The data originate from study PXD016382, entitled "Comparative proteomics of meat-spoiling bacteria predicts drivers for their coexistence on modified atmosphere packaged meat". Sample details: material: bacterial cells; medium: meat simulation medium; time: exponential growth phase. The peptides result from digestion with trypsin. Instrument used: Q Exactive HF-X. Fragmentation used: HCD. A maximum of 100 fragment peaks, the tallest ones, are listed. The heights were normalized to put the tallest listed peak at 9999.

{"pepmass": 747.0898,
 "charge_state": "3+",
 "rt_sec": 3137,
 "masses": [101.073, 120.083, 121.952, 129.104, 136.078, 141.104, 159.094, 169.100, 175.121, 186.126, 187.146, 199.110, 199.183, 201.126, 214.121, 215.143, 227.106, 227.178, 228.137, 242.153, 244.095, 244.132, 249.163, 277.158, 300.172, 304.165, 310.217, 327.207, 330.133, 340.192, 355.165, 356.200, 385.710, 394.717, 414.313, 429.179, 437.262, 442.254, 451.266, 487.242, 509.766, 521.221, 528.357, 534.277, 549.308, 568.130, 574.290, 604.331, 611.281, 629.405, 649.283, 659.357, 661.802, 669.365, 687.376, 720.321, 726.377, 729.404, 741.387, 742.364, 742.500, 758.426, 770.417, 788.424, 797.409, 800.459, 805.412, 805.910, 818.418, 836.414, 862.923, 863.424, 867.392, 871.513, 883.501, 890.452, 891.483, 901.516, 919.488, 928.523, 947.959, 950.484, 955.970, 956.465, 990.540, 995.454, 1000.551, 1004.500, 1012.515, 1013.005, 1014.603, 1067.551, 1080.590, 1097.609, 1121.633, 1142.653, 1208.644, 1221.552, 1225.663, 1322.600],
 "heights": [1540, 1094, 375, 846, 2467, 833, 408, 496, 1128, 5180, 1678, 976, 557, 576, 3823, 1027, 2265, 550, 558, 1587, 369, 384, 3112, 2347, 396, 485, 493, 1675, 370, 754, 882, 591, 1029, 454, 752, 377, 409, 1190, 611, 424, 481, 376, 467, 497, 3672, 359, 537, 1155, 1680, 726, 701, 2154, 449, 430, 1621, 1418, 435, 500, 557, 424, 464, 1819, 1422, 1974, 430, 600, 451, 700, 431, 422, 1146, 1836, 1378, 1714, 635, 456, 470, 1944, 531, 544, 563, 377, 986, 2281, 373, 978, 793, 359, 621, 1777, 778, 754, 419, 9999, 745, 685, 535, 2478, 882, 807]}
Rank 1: TIKDTQTILQPELVNQLER
Est. probability: 0.99
Elemental formula: C97H167N27O33
Intensity explained: 41%
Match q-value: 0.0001
Neutral mass: 2238.248 Da
Order taken from the database: T1-I2, K3-Q6, N15-L17
Annotated peaks:
101.073	imm. Q
175.121	y1+
187.146	a2+
215.143	b2+
304.165	y2+
327.207	int(LVN)
340.192	int(PEL)
355.165	int(QPE)
356.200	int(NQL)
385.710	b7-H2O++
394.717	b7++
442.254	b8-H2O++
549.308	y9++
604.331	y10-H2O++
659.357	y5+
669.365	b6-H2O+
687.376	b6+
758.426	y6+
770.417	b7-H2O+
788.424	b7+
871.513	y7+
883.501	b8-H2O+
901.516	b8+
1000.551	y8+
1014.603	b9+
1080.590	y9-NH3+
1097.609	y9+
1142.653	b10+
1208.644	y10-NH3+
1225.663	y10+